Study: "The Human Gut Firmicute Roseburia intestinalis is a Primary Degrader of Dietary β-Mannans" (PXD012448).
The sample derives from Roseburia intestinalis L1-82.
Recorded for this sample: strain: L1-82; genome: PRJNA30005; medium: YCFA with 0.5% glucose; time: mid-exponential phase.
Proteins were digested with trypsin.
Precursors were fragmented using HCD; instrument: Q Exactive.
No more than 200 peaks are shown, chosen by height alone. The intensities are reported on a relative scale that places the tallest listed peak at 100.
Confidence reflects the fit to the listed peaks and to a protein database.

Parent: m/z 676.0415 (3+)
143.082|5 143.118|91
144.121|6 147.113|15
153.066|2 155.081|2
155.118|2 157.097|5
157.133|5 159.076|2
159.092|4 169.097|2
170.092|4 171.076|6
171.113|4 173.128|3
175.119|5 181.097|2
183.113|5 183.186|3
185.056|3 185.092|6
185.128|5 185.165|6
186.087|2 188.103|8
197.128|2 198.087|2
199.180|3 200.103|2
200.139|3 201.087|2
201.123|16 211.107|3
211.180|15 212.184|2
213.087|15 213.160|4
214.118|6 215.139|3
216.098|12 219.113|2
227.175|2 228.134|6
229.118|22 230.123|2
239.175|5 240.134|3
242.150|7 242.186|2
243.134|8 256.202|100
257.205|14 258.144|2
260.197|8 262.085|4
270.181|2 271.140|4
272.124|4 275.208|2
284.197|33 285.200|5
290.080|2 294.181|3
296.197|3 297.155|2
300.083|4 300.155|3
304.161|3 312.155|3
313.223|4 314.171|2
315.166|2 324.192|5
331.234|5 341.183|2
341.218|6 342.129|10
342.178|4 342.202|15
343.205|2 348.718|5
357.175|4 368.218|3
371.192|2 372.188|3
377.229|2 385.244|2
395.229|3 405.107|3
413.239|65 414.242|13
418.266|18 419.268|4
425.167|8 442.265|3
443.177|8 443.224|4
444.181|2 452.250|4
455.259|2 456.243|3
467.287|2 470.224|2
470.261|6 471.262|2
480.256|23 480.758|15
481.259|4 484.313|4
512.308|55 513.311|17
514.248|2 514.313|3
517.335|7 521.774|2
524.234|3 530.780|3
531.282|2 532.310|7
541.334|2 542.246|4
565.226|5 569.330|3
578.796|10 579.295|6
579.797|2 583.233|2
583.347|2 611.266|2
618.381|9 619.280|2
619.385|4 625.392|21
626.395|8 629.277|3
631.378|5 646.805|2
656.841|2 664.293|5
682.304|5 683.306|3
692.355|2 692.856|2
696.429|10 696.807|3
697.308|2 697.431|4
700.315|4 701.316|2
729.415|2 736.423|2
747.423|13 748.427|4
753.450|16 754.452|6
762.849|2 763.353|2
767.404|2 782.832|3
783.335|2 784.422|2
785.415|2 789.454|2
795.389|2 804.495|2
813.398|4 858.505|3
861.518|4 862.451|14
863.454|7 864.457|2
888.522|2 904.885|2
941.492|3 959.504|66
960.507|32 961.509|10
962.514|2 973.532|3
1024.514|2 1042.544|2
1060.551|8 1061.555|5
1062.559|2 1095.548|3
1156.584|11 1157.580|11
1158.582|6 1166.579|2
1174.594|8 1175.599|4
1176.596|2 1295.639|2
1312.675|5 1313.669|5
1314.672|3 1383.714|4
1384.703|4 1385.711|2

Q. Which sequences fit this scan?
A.
  (+57.02)-LIEVIAGVNTPDETVSAIK (90%)

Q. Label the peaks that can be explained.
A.
143.118  a1
144.121  a1 13C
147.113  y1
157.097  internal GV
157.133  internal IA-CO
159.076  internal SA
171.113  b1
185.092  internal PD-CO
185.128  internal IA
185.165  internal VI-CO
188.103  internal NT-CO
198.087  internal NT-H2O
201.123  y4-NH3^2
211.107  internal EV-H2O
213.087  internal PD
213.160  internal VI
214.118  internal VN
215.139  internal IE-CO
216.098  internal NT
228.134  internal AGV
229.118  internal EV
230.123  internal EV 13C
240.134  internal VSA-H2O
242.150  internal IAG
242.186  y2-H2O
243.134  internal IE
256.202  a2
257.205  a2 13C
258.144  internal VSA
260.197  y2
271.140  internal GVN
284.197  b2
285.200  b2 13C
297.155  internal VNT-H2O
313.223  y3-H2O
315.166  internal VNT
324.192  internal IEV-H2O
331.234  y3
341.218  internal VIAG
342.129  internal PDE
342.178  internal AGVN
342.202  internal IEV
343.205  internal IEV 13C
372.188  internal GVNT
385.244  a3
395.229  b3-H2O
413.239  b3
414.242  b3 13C
418.266  y4
419.268  y4 13C
443.177  internal TPDE
444.181  internal TPDE 13C
480.256  y9^2
480.758  y9^2 13C
481.259  y9^2 13C2
484.313  a4
512.308  b4
513.311  b4 13C
514.313  b4 13C2
517.335  y5
521.774  y10-H2O^2
530.780  y10^2
531.282  y10^2 13C
542.246  internal PDETV
578.796  y11-H2O^2
579.295  y11-H2O^2 13C
579.797  y11-H2O^2 13C2
618.381  y6
619.385  y6 13C
625.392  b5
626.395  b5 13C
629.277  internal PDETVS
656.841  y13-H2O^2
692.355  y14-H2O^2
692.856  y14-H2O^2 13C
696.429  b6
697.431  b6 13C
729.415  y7-H2O
747.423  y7
748.427  y7 13C
753.450  b7
754.452  b7 13C
862.451  y8
863.454  y8 13C
864.457  y8 13C2
941.492  y9-H2O
959.504  y9
960.507  y9 13C
961.509  y9 13C2
962.514  y9 13C3
1042.544  y10-H2O
1060.551  y10
1061.555  y10 13C
1062.559  y10 13C2
1156.584  y11-H2O
1157.580  y11-H2O 13C
1158.582  y11-H2O 13C2
1174.594  y11
1175.599  y11 13C
1176.596  y11 13C2
1312.675  y13-H2O
1313.669  y13-NH3
1314.672  y13-NH3 13C
1383.714  y14-H2O

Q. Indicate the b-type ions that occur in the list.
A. b1, b2, b3, b4, b5, b6 and b7.